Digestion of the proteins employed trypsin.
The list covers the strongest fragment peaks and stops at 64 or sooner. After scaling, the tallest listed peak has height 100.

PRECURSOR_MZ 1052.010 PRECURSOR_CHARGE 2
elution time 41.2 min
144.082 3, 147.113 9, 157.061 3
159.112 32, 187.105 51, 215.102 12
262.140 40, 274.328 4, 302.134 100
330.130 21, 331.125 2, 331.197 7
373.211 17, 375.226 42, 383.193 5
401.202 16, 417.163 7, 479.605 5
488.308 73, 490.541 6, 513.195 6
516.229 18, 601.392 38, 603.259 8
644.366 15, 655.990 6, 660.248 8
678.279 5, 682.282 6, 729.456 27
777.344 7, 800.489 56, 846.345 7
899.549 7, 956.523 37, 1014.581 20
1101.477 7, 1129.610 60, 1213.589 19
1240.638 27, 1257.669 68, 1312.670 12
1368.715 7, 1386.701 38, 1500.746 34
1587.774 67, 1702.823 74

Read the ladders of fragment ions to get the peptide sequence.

A neutral mass of 2102.005 Da follows from the precursor at m/z 1052.010 with charge 2+.

From the C-terminus, the y series, with water plus one proton (19.018) as its origin:
y1 147.113: +128.095 = K
y2 262.140: +115.027 = D
y3 375.226: +113.086 = L/I
y4 488.308: +113.082 = L/I
y5 601.392: +113.084 = L/I
y6 729.456: +128.064 = Q
y7 800.489: +71.033 = A
y8 899.549: +99.060 = V
y9 1014.581: +115.032 = D
y10 1129.610: +115.029 = D
y11 1257.669: +128.059 = Q
y12 1386.701: +129.032 = E
y13 1500.746: +114.045 = N
y14 1587.774: +87.028 = S
Step from the final y ion to the whole peptide (MH+): 515.24 = a stretch that the mass alone does not identify

b-ion ladder, read starting at the N-terminus, from a single proton (1.007):
b 187.105: +186.098 = possibly W, or S + V
b 302.134: +115.029 = D
b 401.202: +99.068 = V
b 516.229: +115.027 = D
b 603.259: +87.030 = S
b 846.345: +243.086 = possibly D + Q, or E + N, or G + W

Partial sequence: {186.098}DVDSNEQDDVAQLLLDK. Mass does not tell L from I, so L stands for either.

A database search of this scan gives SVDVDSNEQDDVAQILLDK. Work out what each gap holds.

SV weighs 186.100, for the gap of 186.098.
Total: 2102.002 Da calculated, 2102.005 Da from the precursor.

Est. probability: 99%
Matched peaks:
302.134: b3
1702.823: y15
488.308: y4
1257.669: y11
1587.774: y14
1129.610: y10
800.489: y7
187.105: b2
375.226: y3
262.140: y2
601.392: y5
1386.701: y12
1500.746: y13
159.112: a2
729.456: y6
1240.638: y11-NH3
330.130: int DVD
1014.581: y9
516.229: b5
373.211: a4
401.202: b4
215.102: int VD
147.113: y1
603.259: b6
899.549: y8
846.345: b8
417.163: int DVDS
1368.715: y12-H2O
383.193: b4-H2O
331.125: int SNE